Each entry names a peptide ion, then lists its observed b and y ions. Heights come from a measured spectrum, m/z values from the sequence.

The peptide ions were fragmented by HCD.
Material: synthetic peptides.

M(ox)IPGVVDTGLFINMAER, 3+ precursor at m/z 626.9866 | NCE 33
(175.119,44%)(y1)  (261.127,13%)(b2)  (304.162,7%)(y2)  (358.180,5%)(b3)  (375.199,19%)(y3)  (506.239,23%)(y4)
(514.269,15%)(b5)  (613.338,10%)(b6)  (620.282,100%)(y5)  (733.366,71%)(y6)  (880.435,77%)(y7)  (886.434,26%)(b9)
(993.519,10%)(y8)  (999.518,12%)(b10)  (1050.540,17%)(y9)  (1146.586,4%)(b11)  (1151.588,10%)(y10)  (1266.615,14%)(y11)
(1365.683,8%)(y12)

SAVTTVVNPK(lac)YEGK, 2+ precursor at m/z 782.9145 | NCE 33
(147.113,13%)(y1)  (159.076,29%)(b2)  (204.134,12%)(y2)  (258.145,30%)(b3)  (333.177,9%)(y3)  (359.193,14%)(b4)
(454.230,2%)(y7²⁺)  (460.240,5%)(b5)  (496.240,29%)(y4)  (559.309,4%)(b6)  (696.356,6%)(y5)  (793.409,100%)(y6)
(907.452,51%)(y7)  (1006.520,74%)(y8)  (1105.589,28%)(y9)  (1206.636,29%)(y10)  (1307.684,28%)(y11)  (1406.753,2%)(y12)

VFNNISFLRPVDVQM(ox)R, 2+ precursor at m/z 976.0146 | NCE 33
(175.119,42%)(y1)  (247.144,9%)(b2)  (361.187,14%)(b3)  (475.230,11%)(b4)  (549.281,23%)(y4)  (588.314,6%)(b5)
(860.429,7%)(y7)  (935.499,47%)(b8)  (1091.600,19%)(b9)  (1402.748,100%)(b12)  (1629.875,5%)(b14)

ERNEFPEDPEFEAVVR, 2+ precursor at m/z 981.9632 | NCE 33
(175.119,23%)(y1)  (286.151,5%)(b2)  (444.293,11%)(y4)  (529.237,6%)(b4)  (676.305,6%)(b5)  (720.404,6%)(y6)
(902.400,6%)(b7)  (946.499,100%)(y8)  (1017.427,74%)(b8)  (1061.526,8%)(y9)  (1243.523,5%)(b10)  (1287.622,27%)(y11)
(1434.690,5%)(y12)

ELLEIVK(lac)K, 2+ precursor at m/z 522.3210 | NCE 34
(147.113,15%)(y1)  (243.134,90%)(b2)  (280.194,1%)(y4²⁺)  (347.229,100%)(y2)  (356.218,18%)(b3)  (401.258,2%)(y6²⁺)
(446.297,69%)(y3)  (485.261,3%)(b4)  (559.381,77%)(y4)  (688.424,83%)(y5)  (801.508,56%)(y6)  (914.592,2%)(y7)

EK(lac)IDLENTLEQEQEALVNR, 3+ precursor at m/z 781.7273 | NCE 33
(175.119,76%)(y1)  (289.162,91%)(y2)  (330.166,63%)(b2)  (388.230,98%)(y3)  (443.250,29%)(b3)  (501.314,77%)(y4)
(508.251,24%)(b8²⁺)  (558.277,29%)(b4)  (572.352,100%)(y5)  (671.361,38%)(b5)  (701.394,84%)(y6)  (772.389,11%)(y13²⁺)
(800.404,39%)(b6)  (829.453,91%)(y7)  (914.447,20%)(b7)  (958.495,72%)(y8)  (1015.494,28%)(b8)  (1086.554,78%)(y9)
(1215.596,89%)(y10)  (1328.680,17%)(y11)

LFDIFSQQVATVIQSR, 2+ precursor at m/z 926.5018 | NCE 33
(175.119,8%)(y1)  (261.160,26%)(b2)  (262.151,9%)(y2)  (376.187,100%)(b3)  (390.210,20%)(y3)  (489.271,8%)(b4)
(503.294,26%)(y4)  (602.362,16%)(y5)  (636.339,3%)(b5)  (703.410,25%)(y6)  (723.371,1%)(b6)  (774.447,55%)(y7)
(851.430,2%)(b7)  (873.515,44%)(y8)  (979.488,3%)(b8)  (1001.574,43%)(y9)  (1078.557,1%)(b9)  (1129.632,29%)(y10)
(1216.664,82%)(y11)  (1363.733,70%)(y12)  (1476.817,6%)(y13)  (1591.844,8%)(y14)